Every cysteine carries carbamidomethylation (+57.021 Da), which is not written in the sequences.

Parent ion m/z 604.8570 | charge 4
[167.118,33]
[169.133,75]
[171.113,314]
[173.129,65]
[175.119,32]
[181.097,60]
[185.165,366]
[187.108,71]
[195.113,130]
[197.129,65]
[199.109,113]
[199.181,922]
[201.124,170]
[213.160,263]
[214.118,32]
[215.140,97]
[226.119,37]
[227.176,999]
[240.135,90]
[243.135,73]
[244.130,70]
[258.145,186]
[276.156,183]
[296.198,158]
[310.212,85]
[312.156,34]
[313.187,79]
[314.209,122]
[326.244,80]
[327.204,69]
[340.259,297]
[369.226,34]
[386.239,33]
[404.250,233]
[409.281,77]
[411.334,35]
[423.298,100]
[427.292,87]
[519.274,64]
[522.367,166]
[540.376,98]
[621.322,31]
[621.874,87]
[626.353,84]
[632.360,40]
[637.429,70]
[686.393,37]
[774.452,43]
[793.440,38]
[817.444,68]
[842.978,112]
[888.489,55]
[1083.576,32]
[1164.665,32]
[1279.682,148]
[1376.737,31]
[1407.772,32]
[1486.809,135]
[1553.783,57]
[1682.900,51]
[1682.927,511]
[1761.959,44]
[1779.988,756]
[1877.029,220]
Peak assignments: 276.156 = y2+, 404.250 = y3+, 519.274 = y4+, 632.360 = y5+, 621.874 = y10++, 686.393 = y11++, 1486.809 = y12+, 793.440 = y13++, 1682.927 = y14+, 1779.988 = y15+, 1877.029 = y16+, 626.353 = y16+++, 227.176 = b2+, 340.259 = b3+, 540.376 = b5+, 637.429 = b6+, 258.145 = y2-H2O+, 386.239 = y3-H2O+, 1761.959 = y15-H2O+, 522.367 = b5-H2O+, 199.181 = a2+, 167.118 = internal-PP-CO, 169.133 = internal-PV-CO, 171.113 = internal-TP-CO, 173.129 = internal-VT-CO, 181.097 = internal-TP-H2O, 185.165 = internal-LV-CO, 195.113 = internal-PP, 197.129 = internal-PV, 199.109 = internal-TP, 201.124 = internal-VT, 213.160 = internal-LV, 215.140 = internal-EI-CO, 243.135 = internal-EI, 244.130 = internal-DK, 296.198 = internal-LVT-H2O, 312.156 = internal-PVD, 314.209 = internal-LVT, 326.244 = internal-LLV, 427.292 = internal-LLVT
Ranking:
#1 ILLVTPPPVDEIRIEVLDKEK (confidence 0.99)
Mods: none
Elemental formula: C111H190N26O33
Calculated mass: 2415.3989 Da
Intensity explained: 84%
Backbone bonds with an ion: 13 of 20
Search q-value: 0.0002
Organism: Verticillium dahliae
Observed mass: 2415.399 Da
Residues the ladder does not order: V4-T5, I12-V16, E20-K21

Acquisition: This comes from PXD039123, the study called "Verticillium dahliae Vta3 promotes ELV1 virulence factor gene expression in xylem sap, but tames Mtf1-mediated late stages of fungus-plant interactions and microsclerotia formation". The analysed material came from Verticillium dahliae JR2. Conditions of this sample: strain: JR2; material: mycelium; medium: potato dextrose medium; time: 5 days growth; extract: GFP-Trap pull-down eluate. The protease used was trypsin. Run on Q Exactive HF. Fragment m/z values are singly charged equivalents where a charge could be assigned, and as recorded otherwise.